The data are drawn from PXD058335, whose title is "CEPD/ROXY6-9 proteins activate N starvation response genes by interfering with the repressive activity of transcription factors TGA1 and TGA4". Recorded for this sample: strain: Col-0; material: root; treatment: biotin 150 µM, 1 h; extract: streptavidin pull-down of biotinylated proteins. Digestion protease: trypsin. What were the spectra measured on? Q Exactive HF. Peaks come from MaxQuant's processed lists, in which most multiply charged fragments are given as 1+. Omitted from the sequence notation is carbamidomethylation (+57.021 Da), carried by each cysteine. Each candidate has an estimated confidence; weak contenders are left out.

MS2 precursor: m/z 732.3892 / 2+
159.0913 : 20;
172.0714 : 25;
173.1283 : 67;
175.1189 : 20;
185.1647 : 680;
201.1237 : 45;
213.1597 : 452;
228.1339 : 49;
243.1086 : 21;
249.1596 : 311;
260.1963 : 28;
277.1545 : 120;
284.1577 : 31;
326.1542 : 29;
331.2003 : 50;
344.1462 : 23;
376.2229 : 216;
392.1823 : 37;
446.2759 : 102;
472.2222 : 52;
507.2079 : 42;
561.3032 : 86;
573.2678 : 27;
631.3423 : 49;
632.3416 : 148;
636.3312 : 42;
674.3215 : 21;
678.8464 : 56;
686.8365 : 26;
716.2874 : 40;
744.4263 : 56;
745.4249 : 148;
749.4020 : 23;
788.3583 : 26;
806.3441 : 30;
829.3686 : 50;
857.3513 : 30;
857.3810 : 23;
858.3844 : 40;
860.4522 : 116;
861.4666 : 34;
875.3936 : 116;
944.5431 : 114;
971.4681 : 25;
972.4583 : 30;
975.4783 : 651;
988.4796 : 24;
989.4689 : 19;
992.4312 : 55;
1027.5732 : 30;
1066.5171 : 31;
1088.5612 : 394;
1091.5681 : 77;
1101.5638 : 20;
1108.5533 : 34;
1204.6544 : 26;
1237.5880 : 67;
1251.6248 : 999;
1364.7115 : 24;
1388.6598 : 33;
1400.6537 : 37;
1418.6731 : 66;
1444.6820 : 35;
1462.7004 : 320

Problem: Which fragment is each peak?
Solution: 260.1963: y2 +IK, 446.2759: y3 +W, 561.3032: y4 +D, 632.3416: y5 +A, 745.4249: y6 +L, 860.4522: y7 +D, 975.4783: y8 +D, 1088.5612: y9 +I, 1251.6248: y10 +Y, 1364.7115: y11 +I, 213.1597: b2 +VI, 376.2229: b3 +Y, 185.1647: a2, 249.1596: internal-IY-CO, 277.1545: internal-IY, 344.1462: internal-IDD, 392.1823: internal-YID, 507.2079: internal-YIDD, 159.0913: imm. W

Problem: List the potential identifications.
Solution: {"VIYIDDLADWIK": "confident"}

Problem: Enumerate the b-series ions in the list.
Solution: b2 and b3.

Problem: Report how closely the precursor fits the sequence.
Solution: The theoretical value, m/z 732.3927, yields a relative error of -4.7 ppm.